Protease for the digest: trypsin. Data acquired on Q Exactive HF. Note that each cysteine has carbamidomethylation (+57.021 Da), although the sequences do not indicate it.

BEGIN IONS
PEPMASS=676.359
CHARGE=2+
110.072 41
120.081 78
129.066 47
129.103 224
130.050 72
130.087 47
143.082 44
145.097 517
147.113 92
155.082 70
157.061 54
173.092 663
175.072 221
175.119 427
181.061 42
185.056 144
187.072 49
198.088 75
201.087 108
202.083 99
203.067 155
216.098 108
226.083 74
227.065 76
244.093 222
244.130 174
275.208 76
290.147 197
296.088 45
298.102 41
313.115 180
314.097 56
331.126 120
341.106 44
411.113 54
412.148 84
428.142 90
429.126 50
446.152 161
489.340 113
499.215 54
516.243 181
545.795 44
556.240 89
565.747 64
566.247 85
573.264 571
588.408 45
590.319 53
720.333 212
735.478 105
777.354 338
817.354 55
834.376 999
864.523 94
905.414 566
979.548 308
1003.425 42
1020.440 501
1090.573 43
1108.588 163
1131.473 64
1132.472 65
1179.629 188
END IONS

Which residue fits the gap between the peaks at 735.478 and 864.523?
Subtraction gives 129.045, which matches the residue mass of glutamate (E) (129.043).

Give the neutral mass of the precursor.
Result 1350.703 Da; calc: (m/z − 1.00728) × 2.

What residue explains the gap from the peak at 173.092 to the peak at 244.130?
Between the peaks lies a gap of 71.038, matching alanine (A), for which the residue mass is 71.037.

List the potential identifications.
1. TAAEN(deam)EFVTLKK, probability 0.99

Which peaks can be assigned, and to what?
imm(F) at 120.081; y1-H2O at 129.103; y1-NH3 at 130.087; a2 at 145.097; y1 at 147.113; b2-H2O at 155.082; b2 at 173.092; b3 at 244.130; y2 at 275.208; y4 at 489.340; y9-H2O²⁺ at 545.795; y5 at 588.408; y10²⁺ at 590.319; y6 at 735.478; y7 at 864.523; y8 at 979.548; y9-H2O at 1090.573; y9 at 1108.588; y10 at 1179.629

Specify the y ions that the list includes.
y1, y2, y4, y5, y6, y7, y8, y9 and y10.

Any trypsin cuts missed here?
1, located after K11.